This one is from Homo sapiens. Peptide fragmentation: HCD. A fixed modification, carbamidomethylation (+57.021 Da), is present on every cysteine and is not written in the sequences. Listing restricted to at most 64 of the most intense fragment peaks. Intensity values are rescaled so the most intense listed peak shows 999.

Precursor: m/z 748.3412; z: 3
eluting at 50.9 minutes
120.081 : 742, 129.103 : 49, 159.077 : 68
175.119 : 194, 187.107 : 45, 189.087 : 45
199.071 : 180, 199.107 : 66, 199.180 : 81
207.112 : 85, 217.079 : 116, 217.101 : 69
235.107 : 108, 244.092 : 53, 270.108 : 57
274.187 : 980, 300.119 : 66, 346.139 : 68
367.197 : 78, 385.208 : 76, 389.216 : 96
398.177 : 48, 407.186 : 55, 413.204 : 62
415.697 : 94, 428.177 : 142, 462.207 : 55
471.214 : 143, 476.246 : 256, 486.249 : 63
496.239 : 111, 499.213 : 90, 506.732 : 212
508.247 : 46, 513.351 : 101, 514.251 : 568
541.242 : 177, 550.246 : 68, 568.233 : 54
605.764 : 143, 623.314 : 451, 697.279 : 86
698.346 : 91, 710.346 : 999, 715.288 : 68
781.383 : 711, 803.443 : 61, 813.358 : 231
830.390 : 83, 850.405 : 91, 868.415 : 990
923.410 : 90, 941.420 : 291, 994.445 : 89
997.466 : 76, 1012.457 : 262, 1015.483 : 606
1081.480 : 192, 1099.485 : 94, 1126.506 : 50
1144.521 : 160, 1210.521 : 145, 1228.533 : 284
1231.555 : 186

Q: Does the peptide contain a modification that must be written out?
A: No, nothing to report.

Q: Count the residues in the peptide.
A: A total of 21 residues.

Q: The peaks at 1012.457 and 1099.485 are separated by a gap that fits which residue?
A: The match is serine (S): gap 87.028, residue mass 87.032.

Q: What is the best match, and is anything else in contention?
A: TPSVEPSDQASEFSASFSDVR
Confidence: 98%

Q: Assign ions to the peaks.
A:
y1+ 175.119
y2+ 274.187
y3+ 389.216
y4+ 476.246
y5+ 623.314
y6+ 710.346
y7+ 781.383
y8+ 868.415
y9+ 1015.483
y9++ 508.247
y10+ 1144.521
y11+ 1231.555
b2+ 199.107
b4+ 385.208
b5+ 514.251
b8+ 813.358
b9+ 941.420
b10+ 1012.457
b11+ 1099.485
b12+ 1228.533
y8-H2O+ 850.405
y9-H2O+ 997.466
y10-H2O+ 1126.506
b4-H2O+ 367.197
b5-H2O+ 496.239
b9-H2O+ 923.410
b10-H2O+ 994.445
b11-H2O+ 1081.480
b12-H2O+ 1210.521
AS internal 159.077
SV internal 187.107
SE-CO internal 189.087
SE-H2O internal 199.071
FS-CO internal 207.112
SE internal 217.079
FS internal 235.107
DQ internal 244.092
PSD internal 300.119
PSVE internal 413.204
PSDQ internal 428.177
PSDQA internal 499.213
imm F 120.081

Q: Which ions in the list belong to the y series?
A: y1, y2, y3, y4, y5, y6, y7, y8, y9, y10 and y11.

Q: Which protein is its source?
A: Lariat debranching enzyme (DBR1, Q9UK59), residues 449 to 469.